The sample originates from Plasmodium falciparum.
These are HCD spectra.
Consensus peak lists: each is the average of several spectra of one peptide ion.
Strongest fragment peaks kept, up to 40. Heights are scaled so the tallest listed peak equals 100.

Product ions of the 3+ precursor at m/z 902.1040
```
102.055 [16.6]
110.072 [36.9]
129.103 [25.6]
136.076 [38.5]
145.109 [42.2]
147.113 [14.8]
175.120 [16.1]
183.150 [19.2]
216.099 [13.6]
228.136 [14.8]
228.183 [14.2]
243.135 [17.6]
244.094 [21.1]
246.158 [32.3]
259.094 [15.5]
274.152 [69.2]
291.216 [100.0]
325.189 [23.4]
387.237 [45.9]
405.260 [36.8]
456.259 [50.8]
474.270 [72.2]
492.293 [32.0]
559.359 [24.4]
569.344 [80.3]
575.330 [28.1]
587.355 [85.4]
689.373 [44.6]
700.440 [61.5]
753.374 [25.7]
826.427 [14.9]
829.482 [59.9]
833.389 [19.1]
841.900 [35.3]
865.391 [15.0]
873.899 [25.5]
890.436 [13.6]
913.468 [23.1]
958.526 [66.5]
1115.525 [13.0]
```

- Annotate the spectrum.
  291.22,y1+
405.26,y2+
492.29,y3+
753.37,y5+
890.44,y6+
873.90,y14++
274.15,b1+
387.24,b2+
474.27,b3+
587.36,b4+
700.44,b5+
829.48,b6+
958.53,b7+
575.33,y4-CH4SO+
689.37,y5-CH4SO+
826.43,y6-CH4SO+
913.47,y7-CH4SO+
1115.53,y9-CH4SO+
841.90,y14-CH4SO++
865.39,y14-NH3++
456.26,b3-H2O+
569.34,b4-H2O+
246.16,a1+
559.36,a4+
216.10,int NE-CO
228.14,int LN
243.14,int LE
244.09,int NE
259.09,int EE
325.19,int PLN
102.06,imm(E)
110.07,imm(H)
145.11,cleaved tag

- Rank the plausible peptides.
  #1 [iTRAQ4plex]-EISLLEEPLNENSDSHNM[Oxidation]SNK[iTRAQ4plex] [high, 99%]